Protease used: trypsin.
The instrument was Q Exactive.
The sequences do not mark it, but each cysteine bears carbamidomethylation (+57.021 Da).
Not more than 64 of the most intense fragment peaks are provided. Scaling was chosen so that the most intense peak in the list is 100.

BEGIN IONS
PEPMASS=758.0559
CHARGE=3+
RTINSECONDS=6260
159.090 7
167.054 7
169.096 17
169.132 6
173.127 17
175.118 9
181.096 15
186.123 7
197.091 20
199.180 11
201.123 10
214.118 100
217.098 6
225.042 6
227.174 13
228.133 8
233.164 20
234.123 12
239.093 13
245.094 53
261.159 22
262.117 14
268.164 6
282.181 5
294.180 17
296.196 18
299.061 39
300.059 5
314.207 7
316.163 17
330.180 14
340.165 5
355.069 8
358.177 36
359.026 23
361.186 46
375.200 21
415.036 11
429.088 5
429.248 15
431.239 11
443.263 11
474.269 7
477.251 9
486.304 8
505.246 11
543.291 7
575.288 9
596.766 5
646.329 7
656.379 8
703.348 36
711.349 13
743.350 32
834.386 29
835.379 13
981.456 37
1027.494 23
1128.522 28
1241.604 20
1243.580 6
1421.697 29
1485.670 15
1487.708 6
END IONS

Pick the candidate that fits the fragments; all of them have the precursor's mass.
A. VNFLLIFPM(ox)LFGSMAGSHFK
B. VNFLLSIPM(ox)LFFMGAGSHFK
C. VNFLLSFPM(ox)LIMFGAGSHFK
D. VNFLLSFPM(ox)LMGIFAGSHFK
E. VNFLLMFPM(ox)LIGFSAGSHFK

Answer: B

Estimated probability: 99%
Peak annotations:
  294.18 y2
  431.24 y3
  575.29 y5
  646.33 y6
  703.35 y7
  834.39 y8
  981.46 y9
  1128.52 y10
  1241.60 y11
  743.35 y13++
  214.12 b2
  361.19 b3
  474.27 b4
  1421.70 y13-CH4SO
  711.35 y13-CH4SO++
  197.09 b2-NH3
  656.38 b6-H2O
  186.12 a2
  296.20 internal LLS-H2O
  314.21 internal LLS
  358.18 internal IPM(ox)
  375.20 internal NFL
  505.25 internal PM(ox)LF